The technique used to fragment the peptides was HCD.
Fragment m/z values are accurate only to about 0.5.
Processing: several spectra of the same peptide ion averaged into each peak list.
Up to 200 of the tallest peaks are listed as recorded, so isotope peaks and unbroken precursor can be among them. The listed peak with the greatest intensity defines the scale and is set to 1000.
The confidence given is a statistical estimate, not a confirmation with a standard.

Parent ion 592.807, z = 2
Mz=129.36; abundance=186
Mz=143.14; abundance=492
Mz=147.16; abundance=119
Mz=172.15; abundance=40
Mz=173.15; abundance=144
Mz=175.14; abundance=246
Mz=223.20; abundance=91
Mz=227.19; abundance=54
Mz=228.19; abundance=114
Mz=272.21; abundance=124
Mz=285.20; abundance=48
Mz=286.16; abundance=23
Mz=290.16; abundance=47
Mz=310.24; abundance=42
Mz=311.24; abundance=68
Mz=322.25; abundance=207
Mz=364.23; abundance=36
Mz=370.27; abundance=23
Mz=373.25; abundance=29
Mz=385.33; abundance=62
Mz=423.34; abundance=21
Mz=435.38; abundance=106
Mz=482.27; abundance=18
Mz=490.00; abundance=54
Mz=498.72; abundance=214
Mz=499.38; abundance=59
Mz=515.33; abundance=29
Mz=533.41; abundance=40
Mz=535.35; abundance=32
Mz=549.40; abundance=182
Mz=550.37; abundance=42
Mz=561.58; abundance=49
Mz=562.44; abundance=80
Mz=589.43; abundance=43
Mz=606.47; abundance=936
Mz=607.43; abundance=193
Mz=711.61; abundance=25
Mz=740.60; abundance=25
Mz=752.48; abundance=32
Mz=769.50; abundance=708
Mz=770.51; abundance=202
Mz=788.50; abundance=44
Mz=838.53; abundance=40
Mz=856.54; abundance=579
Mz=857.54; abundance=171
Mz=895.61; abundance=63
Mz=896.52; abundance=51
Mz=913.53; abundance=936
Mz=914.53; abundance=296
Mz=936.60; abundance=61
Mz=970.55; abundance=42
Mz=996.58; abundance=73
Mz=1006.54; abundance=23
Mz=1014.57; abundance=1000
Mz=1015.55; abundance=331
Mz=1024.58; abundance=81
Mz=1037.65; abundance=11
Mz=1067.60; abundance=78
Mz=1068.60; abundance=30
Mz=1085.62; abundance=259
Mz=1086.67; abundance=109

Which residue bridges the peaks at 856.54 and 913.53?
Peak-to-peak difference 56.99; matches glycine (G), residue mass 57.02.

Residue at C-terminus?
It is arginine (R).

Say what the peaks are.
y1 +R = 175.14; y2 +F = 322.25; y3 +I = 435.38; y4 +N = 549.40; y5 +G = 606.47; y6 +Y = 769.50; y6++ = 385.33; y7 +S = 856.54; y8 +G = 913.53; y9 +T = 1014.57; y10 +A = 1085.62; b3 +VAT = 272.21; y5-NH3 = 589.43; y6-NH3 = 752.48; y7-H2O = 838.53; y8-H2O = 895.61; y9-H2O = 996.58; y10-H2O = 1067.60; b4-H2O = 311.24; a2 = 143.14; y4 isotope = 550.37; y5 isotope = 607.43; y6 isotope = 770.51; y7 isotope = 857.54; y8 isotope = 914.53; y9 isotope = 1015.55; y10 isotope = 1086.67

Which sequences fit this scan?
VATGSYGNIFR - confident